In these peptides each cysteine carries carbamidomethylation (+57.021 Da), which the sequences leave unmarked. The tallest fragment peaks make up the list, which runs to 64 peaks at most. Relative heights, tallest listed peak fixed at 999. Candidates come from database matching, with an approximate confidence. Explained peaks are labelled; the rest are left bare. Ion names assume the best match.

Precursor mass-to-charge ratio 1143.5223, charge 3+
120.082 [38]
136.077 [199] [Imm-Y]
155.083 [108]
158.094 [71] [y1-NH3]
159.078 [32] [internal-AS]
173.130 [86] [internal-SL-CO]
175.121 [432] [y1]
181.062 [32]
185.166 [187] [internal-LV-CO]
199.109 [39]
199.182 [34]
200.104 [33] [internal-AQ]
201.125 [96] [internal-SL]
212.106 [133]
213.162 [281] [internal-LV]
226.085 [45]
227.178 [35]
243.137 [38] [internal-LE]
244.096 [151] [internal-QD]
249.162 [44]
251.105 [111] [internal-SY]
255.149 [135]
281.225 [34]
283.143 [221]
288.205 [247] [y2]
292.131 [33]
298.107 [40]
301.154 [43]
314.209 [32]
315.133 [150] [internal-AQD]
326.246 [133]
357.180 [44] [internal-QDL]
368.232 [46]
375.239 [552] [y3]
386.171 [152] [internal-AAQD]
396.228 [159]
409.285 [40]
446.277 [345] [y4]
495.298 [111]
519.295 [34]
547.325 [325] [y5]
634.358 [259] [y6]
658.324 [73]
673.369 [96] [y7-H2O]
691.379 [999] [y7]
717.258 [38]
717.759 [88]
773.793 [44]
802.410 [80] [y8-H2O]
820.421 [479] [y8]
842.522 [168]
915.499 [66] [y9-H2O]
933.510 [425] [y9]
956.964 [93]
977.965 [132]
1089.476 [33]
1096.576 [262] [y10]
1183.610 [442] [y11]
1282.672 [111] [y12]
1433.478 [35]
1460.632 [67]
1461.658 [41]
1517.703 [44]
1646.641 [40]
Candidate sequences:
* (+42.01)-YDVCVCHSEEDLVAAQDLVSYLEGSTASLR (0.90)
Modifications: acetylation on the N-terminus | From protein: Toll/interleukin-1 receptor domain-containing adapter protein (TIRAP, P58753) | Organism: Homo sapiens | Neutral mass: 3427.545 Da

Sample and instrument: Derived from Homo sapiens. Fragmentation mode: HCD.